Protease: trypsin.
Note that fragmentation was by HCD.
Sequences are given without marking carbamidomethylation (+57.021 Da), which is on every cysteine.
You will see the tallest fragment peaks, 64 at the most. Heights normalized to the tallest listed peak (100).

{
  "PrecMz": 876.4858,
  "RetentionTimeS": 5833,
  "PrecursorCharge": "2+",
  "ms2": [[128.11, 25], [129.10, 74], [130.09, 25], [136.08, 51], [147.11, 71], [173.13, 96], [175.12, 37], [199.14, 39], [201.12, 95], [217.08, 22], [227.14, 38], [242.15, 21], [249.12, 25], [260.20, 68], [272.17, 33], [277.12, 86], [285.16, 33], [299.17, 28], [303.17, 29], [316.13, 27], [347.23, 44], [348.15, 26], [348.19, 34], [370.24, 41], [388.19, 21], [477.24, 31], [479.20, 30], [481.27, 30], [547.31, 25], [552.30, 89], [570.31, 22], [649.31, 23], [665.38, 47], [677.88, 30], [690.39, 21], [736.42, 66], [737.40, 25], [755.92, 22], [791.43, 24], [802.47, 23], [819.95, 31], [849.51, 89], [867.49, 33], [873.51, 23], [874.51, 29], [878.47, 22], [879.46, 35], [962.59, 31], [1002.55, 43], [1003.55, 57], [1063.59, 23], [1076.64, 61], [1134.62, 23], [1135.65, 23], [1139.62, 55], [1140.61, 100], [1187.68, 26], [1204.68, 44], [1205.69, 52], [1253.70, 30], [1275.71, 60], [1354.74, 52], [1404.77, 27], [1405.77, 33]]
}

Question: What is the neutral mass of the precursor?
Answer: 1750.957 Da; that is (m/z − 1.00728) times 2.

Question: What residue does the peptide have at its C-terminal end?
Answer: K = lysine.

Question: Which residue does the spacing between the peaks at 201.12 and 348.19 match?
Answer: The gap equals 147.07 and corresponds to phenylalanine (F), which has a residue mass of 147.07.

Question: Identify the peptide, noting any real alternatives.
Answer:
1. SLFEAQNILAIYELK	confident

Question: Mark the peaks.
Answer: a2 173.13 | b2 201.12 | y7 849.51 | y4 552.30 | FE internal 277.12 | y1-18 129.10 | y1 147.11 | y2 260.20 | y6 736.42 | y9 1076.64 | y10 iso1 1205.69 | imm. Y 136.08 | y5 665.38 | y10 1204.68 | b3 348.19 | y12 iso1 1405.77 | prec-18^2+ 867.49 | y8 962.59 | b4 477.24 | y12 1404.77 | FEA internal 348.15 | y10-17 1187.68 | FE-28 internal 249.12 | y1-17 130.09

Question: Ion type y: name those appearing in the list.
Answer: y1, y2, y4, y5, y6, y7, y8, y9, y10 and y12.